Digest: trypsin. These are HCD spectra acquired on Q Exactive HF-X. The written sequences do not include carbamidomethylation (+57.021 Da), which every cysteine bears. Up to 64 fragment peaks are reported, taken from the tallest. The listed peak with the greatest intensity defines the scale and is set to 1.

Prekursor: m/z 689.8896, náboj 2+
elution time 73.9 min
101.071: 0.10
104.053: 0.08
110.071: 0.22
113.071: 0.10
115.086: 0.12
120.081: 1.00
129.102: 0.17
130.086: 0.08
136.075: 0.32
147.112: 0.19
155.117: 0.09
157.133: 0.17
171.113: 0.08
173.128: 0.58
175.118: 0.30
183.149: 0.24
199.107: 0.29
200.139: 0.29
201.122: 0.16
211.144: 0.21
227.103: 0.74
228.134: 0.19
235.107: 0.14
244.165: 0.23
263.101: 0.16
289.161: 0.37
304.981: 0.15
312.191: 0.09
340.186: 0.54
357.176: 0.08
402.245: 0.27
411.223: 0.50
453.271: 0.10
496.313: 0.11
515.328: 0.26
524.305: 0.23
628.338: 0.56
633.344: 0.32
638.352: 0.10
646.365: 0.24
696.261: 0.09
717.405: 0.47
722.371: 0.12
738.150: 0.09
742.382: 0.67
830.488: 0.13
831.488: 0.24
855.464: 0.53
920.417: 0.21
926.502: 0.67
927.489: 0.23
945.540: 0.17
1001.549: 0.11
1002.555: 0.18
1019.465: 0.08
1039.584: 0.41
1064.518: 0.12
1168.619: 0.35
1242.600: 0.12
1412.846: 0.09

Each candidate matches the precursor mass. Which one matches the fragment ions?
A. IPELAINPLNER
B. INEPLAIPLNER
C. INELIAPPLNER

Which one? A, IPELAINPLNER. Count of matched b and y ions: 12 for A, 6 for B and 5 for C.

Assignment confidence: near certain, 98%
Fragment assignments: {"926.502": "y8", "742.382": "y6", "628.338": "y5", "340.186": "b3", "855.464": "y7", "411.223": "internal-PELA", "1039.584": "y9", "1168.619": "y10", "633.344": "y11 2+", "175.118": "y1", "183.149": "a2", "524.305": "b5", "211.144": "b2", "496.313": "a5", "453.271": "b4", "638.352": "internal-PELAIN", "312.191": "a3", "357.176": "internal-LNE"}
Probably co-isolated: FDNGNLAMIIGGR [z=2] - b2 263.101, y3 289.161, y4 402.245, y5 515.328, y6 646.365, y7 717.405, y8 830.488, y10 1001.549